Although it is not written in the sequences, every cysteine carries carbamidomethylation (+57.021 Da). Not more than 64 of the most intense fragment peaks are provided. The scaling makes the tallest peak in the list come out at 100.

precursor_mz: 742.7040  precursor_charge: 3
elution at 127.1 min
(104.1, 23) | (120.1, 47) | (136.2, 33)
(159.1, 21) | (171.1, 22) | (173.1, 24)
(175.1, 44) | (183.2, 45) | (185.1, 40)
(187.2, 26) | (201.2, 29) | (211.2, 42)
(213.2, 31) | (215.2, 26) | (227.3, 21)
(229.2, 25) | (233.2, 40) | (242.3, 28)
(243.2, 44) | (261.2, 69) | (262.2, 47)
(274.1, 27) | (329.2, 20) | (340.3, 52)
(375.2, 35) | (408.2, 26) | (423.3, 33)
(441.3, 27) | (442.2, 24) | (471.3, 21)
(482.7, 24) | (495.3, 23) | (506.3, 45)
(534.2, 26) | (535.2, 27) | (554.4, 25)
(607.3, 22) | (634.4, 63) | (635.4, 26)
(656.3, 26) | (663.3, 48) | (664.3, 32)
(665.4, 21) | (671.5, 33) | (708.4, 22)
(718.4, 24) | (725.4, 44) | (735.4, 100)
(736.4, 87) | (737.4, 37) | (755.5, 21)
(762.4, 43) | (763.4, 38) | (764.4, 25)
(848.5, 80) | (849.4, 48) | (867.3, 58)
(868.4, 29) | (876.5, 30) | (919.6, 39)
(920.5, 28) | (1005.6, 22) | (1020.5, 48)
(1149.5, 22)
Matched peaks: 175.1 [y1], 262.2 [y2], 375.2 [y3], 506.3 [y4], 634.4 [y5], 735.4 [y6], 848.5 [y7], 919.6 [y8], 1020.5 [y9], 1149.5 [y10], 261.2 [b2], 408.2 [b3], 495.3 [b4], 867.3 [b8], 482.7 [b9++], 233.2 [a2], 718.4 [b7-H2O or y6-NH3], 104.1 [M immonium], 120.1 [F immonium], 635.4 [y5 iso1], 849.4 [y7 iso1], 868.4 [b8 iso1], 920.5 [y8 iso1]
Proposed sequence: MEFSAGLMPLETALTQMLSR
Confidence: 99%
Monoisotopic mass: 2225.0894 Da
Intensity explained: 43%
Cleavages seen: 15 of 19
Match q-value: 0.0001
Neutral mass: 2225.090 Da

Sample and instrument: Sample organism: Salmonella phage SPN3US. Sample details: material: cells; medium: M9CA medium with glucose. Protein digestion was performed with trypsin. MS used: Orbitrap Fusion Lumos. Expect fragment mass errors of up to 0.5 m/z.